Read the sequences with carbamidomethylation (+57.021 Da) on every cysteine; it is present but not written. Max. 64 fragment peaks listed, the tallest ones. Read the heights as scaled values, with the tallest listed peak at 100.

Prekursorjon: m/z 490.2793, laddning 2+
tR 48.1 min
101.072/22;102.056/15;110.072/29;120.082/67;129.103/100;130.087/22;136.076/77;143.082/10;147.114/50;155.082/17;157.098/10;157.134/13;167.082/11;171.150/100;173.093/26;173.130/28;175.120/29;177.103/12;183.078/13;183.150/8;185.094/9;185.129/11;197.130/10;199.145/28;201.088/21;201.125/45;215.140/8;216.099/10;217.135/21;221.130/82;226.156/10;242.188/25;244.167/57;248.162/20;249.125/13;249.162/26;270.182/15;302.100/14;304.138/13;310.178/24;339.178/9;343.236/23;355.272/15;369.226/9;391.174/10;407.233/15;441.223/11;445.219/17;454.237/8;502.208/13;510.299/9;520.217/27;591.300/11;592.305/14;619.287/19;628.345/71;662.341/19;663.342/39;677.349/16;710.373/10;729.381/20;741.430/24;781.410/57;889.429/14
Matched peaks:
| m/z | ion |
|---|---|
| 147.114 | y(1) +K |
| 310.178 | y(2) +Y |
| 510.299 | y(4) +SL |
| 710.373 | y(6) +AE |
| 781.410 | y(7) +A |
| 199.145 | b(2) +VV |
| 270.182 | b(3) +A |
| 129.103 | y(1)-H2O |
| 130.087 | y(1)-NH3 |
| 171.150 | a(2) |
| 242.188 | a(3) |
| 102.056 | immonium E |
| 136.076 | immonium Y |
Peptide call: VVAAESLYK (very high, 99%)
Mods: none
Calculated monoisotopic mass: 978.5386 Da
Share of listed intensity explained: 33%
Backbone bonds with an ion: 5 of 8
Species: Candida albicans
Observed mass: 978.544 Da
Order taken from the database: A4-E5, S6-L7

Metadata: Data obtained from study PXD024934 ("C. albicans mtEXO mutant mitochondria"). The analysed material came from Candida albicans. Experimental condition: material: isolated mitochondria; extract: FASP trypsin digest. Peptides were produced with trypsin as the protease. The instrument in this experiment was LTQ Orbitrap Elite; ions were fragmented by HCD.